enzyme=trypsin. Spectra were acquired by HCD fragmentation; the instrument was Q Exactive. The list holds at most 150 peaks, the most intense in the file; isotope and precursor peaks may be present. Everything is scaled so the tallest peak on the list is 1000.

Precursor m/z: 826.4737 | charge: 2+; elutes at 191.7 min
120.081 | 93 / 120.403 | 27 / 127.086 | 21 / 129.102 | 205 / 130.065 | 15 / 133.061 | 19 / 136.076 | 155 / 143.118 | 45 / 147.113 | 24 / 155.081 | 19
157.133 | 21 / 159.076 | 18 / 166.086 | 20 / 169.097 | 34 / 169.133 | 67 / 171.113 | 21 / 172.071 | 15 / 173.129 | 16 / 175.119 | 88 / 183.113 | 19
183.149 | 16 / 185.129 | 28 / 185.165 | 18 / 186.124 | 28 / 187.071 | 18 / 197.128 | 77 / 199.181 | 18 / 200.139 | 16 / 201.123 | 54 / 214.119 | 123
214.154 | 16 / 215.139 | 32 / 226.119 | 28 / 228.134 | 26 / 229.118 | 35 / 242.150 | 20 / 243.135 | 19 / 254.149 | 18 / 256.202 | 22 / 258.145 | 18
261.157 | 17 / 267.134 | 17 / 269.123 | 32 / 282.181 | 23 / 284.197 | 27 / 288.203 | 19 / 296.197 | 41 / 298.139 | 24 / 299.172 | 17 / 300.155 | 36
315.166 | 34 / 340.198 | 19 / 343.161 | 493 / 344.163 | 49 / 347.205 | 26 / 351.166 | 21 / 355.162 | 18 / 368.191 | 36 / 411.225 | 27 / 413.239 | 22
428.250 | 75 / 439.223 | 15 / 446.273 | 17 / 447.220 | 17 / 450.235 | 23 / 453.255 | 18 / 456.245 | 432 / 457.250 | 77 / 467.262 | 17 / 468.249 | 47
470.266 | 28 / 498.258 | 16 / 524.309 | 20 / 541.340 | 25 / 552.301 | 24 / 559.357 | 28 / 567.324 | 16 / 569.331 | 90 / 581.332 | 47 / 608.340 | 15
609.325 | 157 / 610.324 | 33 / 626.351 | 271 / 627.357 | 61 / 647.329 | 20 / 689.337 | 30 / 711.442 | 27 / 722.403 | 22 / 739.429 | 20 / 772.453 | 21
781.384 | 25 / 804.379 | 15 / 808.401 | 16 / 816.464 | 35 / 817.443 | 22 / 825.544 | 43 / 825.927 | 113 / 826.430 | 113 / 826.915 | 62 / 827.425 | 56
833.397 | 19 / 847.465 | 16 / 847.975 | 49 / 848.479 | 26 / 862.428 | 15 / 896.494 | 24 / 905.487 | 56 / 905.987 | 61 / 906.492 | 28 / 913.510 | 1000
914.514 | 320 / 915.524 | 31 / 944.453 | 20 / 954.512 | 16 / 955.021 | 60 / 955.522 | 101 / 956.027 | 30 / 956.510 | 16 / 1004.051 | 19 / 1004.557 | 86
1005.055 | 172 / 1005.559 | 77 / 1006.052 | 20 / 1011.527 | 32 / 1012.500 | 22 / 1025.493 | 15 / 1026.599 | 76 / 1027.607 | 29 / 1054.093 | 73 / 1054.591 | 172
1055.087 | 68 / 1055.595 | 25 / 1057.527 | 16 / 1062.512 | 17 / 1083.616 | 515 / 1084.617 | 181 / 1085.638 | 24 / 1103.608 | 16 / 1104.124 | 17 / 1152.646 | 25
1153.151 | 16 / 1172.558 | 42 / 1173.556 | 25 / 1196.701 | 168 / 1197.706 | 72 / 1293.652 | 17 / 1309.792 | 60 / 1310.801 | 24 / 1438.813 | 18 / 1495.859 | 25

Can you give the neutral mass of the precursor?
1650.933 Da, found by subtracting 1.00728 from the m/z and multiplying the difference by 2.

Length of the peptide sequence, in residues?
16 amino acid residues.

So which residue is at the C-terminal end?
Arginine, i.e. R.

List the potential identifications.
#1 (cam)-VGELLGLPGAELISAR, 85%

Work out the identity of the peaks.
| m/z | ion |
|---|---|
| 913.510 | y9 |
| 1083.616 | y11 |
| 343.161 | b3 |
| 456.245 | b4 |
| 914.514 | y9+i |
| 626.351 | b6 |
| 129.102 | a1 |
| 1084.617 | y11+i |
| 1196.701 | y12 |
| 214.119 | b2 |
| 569.331 | b5 |
| 175.119 | y1 |
| 457.250 | b4+i |
| 1026.599 | y10 |
| 428.250 | a4 |
| 1197.706 | y12+i |
| 627.357 | b6+i |
| 1309.792 | y13 |
| 201.123 | IS internal |
| 344.163 | b3+i |
| 468.249 | PGAEL internal |
| 581.332 | PGAELI internal |
| 143.118 | LG-CO internal |
| 300.155 | GEL internal |
| 816.464 | y8 |
| 315.166 | a3 |
| 215.139 | EL-CO internal |
| 915.524 | y9+2i |
| 1027.607 | y10+i |
| 226.119 | PGA internal |
| 559.357 | y5 |
| 186.124 | a2 |
| 284.197 | LLG internal |
| 711.442 | a7 |
| 1495.859 | y15 |
| 1310.801 | y13+i |
| 413.239 | GELL internal |
| 171.113 | LG internal |
| 127.086 | PG-CO internal |
| 739.429 | b7 |
| 183.113 | IS-H2O internal |
| 243.135 | EL internal |
| 155.081 | PG internal |
| 355.162 | PGAE internal |
| 187.071 | GE internal |
| 159.076 | SA internal |
| 446.273 | y4 |
| 173.129 | IS-CO internal |
| 608.340 | b6-H2O |

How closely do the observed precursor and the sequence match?
Calculated m/z: 826.4725; error: +1.4 ppm.

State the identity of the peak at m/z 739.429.
The peak at m/z 739.429 comes from b7, that is, the first 7 residues (VGELLGL), charge 1+.